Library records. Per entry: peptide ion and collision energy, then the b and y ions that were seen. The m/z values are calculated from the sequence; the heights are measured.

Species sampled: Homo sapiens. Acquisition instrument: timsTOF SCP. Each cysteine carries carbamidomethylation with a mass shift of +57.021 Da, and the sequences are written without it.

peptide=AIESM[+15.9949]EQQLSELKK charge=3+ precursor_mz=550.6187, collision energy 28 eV
1249.6456 = 45 (y10)
1102.6102 = 26 (y9)
973.5677 = 58 (y8)
933.3983 = 40 (b8)
845.5091 = 37 (y7)
805.3397 = 29 (b7)
789.9058 = 47 (y13 2+)
733.3638 = 86 (y12 2+)
717.4505 = 51 (y6)
668.8425 = 100 (y11 2+)
625.3265 = 67 (y10 2+)
604.3665 = 48 (y5)
551.8088 = 6 (y9 2+)
548.2385 = 25 (b5)
517.3344 = 60 (y4)
388.2918 = 49 (y3)
302.6869 = 75 (y5 2+)
275.2078 = 69 (y2)

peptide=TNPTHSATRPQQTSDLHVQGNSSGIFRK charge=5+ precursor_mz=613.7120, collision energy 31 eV
965.5163 = 28 (y9)
811.8795 = 60 (b15 2+)
794.4519 = 29 (y7)
721.8968 = 52 (y13 2+)
707.4199 = 28 (y6)
638.2892 = 49 (b6)
620.3879 = 60 (y5)
563.3664 = 36 (y4)
547.2911 = 88 (y10 2+)
532.2676 = 51 (b10 2+)
483.2618 = 69 (y9 2+)
450.2823 = 61 (y3)
397.7296 = 88 (y7 2+)
313.1506 = 14 (b3)
310.6976 = 100 (y5 2+)

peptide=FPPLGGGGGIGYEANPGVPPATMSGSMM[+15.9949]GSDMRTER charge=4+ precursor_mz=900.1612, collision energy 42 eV
1387.6641 = 41 (b15)
1273.6212 = 63 (b14)
1105.9867 = 57 (y21 2+)
1098.4667 = 83 (y9)
1073.5415 = 47 (b12)
1057.4603 = 100 (y20 2+)
979.4153 = 85 (y18 2+)
930.8890 = 49 (y17 2+)
910.4781 = 65 (b11)
853.4567 = 57 (b10)
692.3508 = 50 (y5)
683.3511 = 42 (b8)
512.2867 = 61 (b5)
455.2653 = 7 (b4)

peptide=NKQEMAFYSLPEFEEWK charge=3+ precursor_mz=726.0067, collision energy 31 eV
1077.5251 = 35 (y8)
964.4411 = 62 (y7)
867.3883 = 30 (y6)
857.8927 = 69 (b14 2+)
849.3923 = 47 (b7)
738.3457 = 18 (y5)
737.8481 = 96 (y11 2+)
702.3239 = 47 (b6)
606.7896 = 87 (b10 2+)
591.2773 = 33 (y4)
550.2475 = 100 (b9 2+)
539.2662 = 84 (y8 2+)
500.2463 = 64 (b4)
482.7242 = 96 (y7 2+)
425.1998 = 81 (b7 2+)
371.2037 = 63 (b3)
333.1921 = 90 (y2)

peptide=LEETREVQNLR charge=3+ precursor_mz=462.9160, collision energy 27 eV
1099.5378 = 23 (b9)
758.3679 = 19 (b6)
637.3284 = 81 (y10 2+)
629.3253 = 33 (b5)
606.8146 = 34 (b10 2+)
572.8071 = 100 (y9 2+)
530.3045 = 22 (y4)
508.2858 = 29 (y8 2+)
402.2459 = 22 (y3)

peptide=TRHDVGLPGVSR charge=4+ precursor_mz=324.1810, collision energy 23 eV
666.3318 = 68 (b6)
510.2419 = 37 (b4)
418.2408 = 26 (y4)
361.2194 = 80 (y3)
314.6925 = 100 (y6 2+)
262.1510 = 59 (y2)

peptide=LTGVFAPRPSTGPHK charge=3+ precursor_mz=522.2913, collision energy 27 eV
1194.6378 = 25 (y11)
1047.5695 = 15 (y10)
976.5323 = 12 (y9)
726.3913 = 66 (y14 2+)
723.3784 = 17 (y7)
675.8675 = 100 (y13 2+)
647.3568 = 41 (y12 2+)
597.8226 = 34 (y11 2+)
539.2936 = 19 (y5)
524.2883 = 24 (y10 2+)
518.2973 = 22 (b5)
488.7698 = 22 (y9 2+)
440.2434 = 30 (y8 2+)
381.2245 = 30 (y3)

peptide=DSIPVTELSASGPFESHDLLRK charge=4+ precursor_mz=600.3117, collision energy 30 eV
1144.6110 = 6 (y9)
997.5425 = 38 (y8)
943.9839 = 48 (y17 2+)
893.4601 = 50 (y16 2+)
868.4999 = 31 (y7)
855.4458 = 59 (b8)
828.9388 = 35 (y15 2+)
781.4679 = 18 (y6)
772.3968 = 36 (y14 2+)
742.3618 = 42 (b7)
728.8808 = 87 (y13 2+)
693.3622 = 42 (y12 2+)
649.8462 = 100 (y11 2+)
644.4090 = 93 (y5)
621.3355 = 59 (y10 2+)
613.3192 = 42 (b6)
572.8091 = 62 (y9 2+)
529.3820 = 35 (y4)
499.2749 = 61 (y8 2+)
434.7536 = 79 (y7 2+)
416.2980 = 22 (y3)
413.2031 = 63 (b4)
303.2139 = 40 (y2)

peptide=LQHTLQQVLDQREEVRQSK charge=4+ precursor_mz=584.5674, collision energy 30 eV
1486.7972 = 3 (y12)
979.0267 = 49 (y16 2+)
948.5261 = 22 (b8)
875.4581 = 3 (y7)
871.9608 = 3 (y14 2+)
849.4577 = 36 (b7)
807.9315 = 27 (y13 2+)
746.4155 = 33 (y6)
743.9023 = 56 (y12 2+)
721.3992 = 67 (b6)
694.3680 = 76 (y11 2+)
637.8260 = 36 (y10 2+)
617.3729 = 26 (y5)
593.3406 = 26 (b5)
580.3126 = 71 (y9 2+)
480.2565 = 49 (b4)
425.2325 = 100 (b7 2+)
379.2088 = 29 (b3)
362.2034 = 37 (y3)
361.2032 = 33 (b6 2+)
309.1901 = 59 (y5 2+)
242.1499 = 19 (b2)

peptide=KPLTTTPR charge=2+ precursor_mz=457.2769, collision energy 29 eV
785.4516 = 88 (y7)
688.3988 = 52 (y6)
575.3148 = 100 (y5)
474.2671 = 66 (y4)
373.2194 = 53 (y3)

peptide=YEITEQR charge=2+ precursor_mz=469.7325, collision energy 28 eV
775.3945 = 35 (y6)
646.3519 = 100 (y5)
636.2875 = 12 (b5)
533.2678 = 83 (y4)
507.2449 = 9 (b4)
432.2201 = 21 (y3)
406.1973 = 9 (b3)
303.1775 = 16 (y2)
293.1132 = 21 (b2)